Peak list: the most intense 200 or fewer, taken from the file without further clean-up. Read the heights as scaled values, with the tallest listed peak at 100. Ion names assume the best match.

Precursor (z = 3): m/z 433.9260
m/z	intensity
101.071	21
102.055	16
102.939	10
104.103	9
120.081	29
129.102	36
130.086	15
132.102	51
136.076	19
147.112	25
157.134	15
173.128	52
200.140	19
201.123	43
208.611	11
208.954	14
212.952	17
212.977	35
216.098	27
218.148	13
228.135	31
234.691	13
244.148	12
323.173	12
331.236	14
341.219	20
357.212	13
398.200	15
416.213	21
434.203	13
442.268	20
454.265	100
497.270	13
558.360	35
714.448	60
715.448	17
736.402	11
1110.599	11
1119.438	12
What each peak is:
| m/z | ion |
|---|---|
| 101.071 | imm Q |
| 129.102 | y1-H2O |
| 130.086 | y1-NH3 |
| 147.112 | y1 |
| 173.128 | a2 |
| 200.140 | y2-H2O |
| 201.123 | b2 |
| 218.148 | y2 |
| 228.135 | int VAG |
| 331.236 | y3 |
| 341.219 | int VQL |
| 398.200 | b4-H2O |
| 416.213 | b4 |
| 442.268 | y4-NH3 |
| 497.270 | b5-H2O |
| 558.360 | y5 |
| 714.448 | y7 |
| 715.448 | y7 isotope |
ID: TVSQVAGVVQLAK (0.99)
Mods: none
Molecular formula: C57H102N16O18
Calculated monoisotopic mass: 1298.7558 Da
Precursor error: +0.3 ppm
Bond coverage: 7 of 12
Taxon: Bos taurus

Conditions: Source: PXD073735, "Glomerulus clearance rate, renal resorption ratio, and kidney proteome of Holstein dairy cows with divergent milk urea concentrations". Sample origin: Bos taurus. Experimental condition: strain: German Holstein; material: kidney cortex and medulla; medium: total mixed ration, 15% crude protein. Digestion: trypsin. Acquisition instrument: Q Exactive HF.